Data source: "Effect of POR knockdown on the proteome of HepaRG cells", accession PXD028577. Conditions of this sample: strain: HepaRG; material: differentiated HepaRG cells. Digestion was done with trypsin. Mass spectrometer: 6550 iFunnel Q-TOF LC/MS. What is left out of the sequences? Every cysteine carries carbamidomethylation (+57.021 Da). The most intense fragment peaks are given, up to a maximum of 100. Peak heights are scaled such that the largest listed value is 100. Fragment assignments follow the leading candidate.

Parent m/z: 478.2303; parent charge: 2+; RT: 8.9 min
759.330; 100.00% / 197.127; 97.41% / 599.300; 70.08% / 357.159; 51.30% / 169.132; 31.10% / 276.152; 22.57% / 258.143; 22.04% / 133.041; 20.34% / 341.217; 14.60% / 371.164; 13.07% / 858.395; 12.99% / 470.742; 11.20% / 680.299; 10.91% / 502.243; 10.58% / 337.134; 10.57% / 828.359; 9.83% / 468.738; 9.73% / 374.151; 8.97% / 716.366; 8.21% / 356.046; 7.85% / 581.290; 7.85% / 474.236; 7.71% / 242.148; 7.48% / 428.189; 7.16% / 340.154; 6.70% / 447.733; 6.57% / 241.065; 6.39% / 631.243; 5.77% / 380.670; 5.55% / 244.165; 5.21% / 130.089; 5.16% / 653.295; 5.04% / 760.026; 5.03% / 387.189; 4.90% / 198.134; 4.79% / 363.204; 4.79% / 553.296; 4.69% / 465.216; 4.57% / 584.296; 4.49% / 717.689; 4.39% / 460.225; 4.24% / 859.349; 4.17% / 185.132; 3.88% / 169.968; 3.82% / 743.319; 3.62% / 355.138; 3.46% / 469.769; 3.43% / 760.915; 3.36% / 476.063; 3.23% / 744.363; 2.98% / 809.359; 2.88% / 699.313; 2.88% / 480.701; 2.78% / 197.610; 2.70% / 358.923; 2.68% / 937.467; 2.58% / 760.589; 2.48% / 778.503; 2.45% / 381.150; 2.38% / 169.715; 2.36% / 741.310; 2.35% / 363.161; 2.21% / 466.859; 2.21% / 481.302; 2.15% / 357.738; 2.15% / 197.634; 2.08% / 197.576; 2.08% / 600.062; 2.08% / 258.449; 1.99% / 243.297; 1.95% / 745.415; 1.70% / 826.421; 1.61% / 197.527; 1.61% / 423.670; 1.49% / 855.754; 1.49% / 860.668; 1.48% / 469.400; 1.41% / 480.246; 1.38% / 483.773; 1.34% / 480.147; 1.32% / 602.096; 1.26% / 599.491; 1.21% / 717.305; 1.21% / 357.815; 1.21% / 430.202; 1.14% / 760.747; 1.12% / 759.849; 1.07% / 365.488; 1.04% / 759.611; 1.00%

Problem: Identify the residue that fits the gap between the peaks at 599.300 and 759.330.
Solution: The interval measures 160.030 and matches cysteine (C) with carbamidomethylation, residue mass 160.031.

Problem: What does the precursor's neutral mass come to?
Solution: 954.446 Da, obtained as 2 × (m/z − 1.00728).

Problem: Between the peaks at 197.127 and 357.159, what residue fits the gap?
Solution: Taking the difference yields 160.032, in agreement with cysteine (C) with carbamidomethylation, residue mass 160.031.

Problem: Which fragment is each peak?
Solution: y2 (276.152), y4 (502.243), y5 (599.300), y6 (759.330), y7 (858.395), b2 (197.127), b3 (357.159), b6 (680.299), b7 (809.359), y1-NH3 (130.089), y2-H2O (258.143), y3-H2O (387.189), y5-H2O (581.290), y6-H2O (741.310), y6-H2O 2+ (371.164), a2 (169.132), int CPP (355.138), imm C(cam) (133.041)

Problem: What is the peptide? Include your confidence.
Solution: PVCPPEEK (very high, 99%)

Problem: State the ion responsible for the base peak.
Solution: The peak at m/z 759.330 comes from y6, that is, the last 6 residues (CPPEEK), charge 1+.

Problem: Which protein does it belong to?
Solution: Glutathione S-transferase A1 (GSTA1, P08263), residues 110 to 117.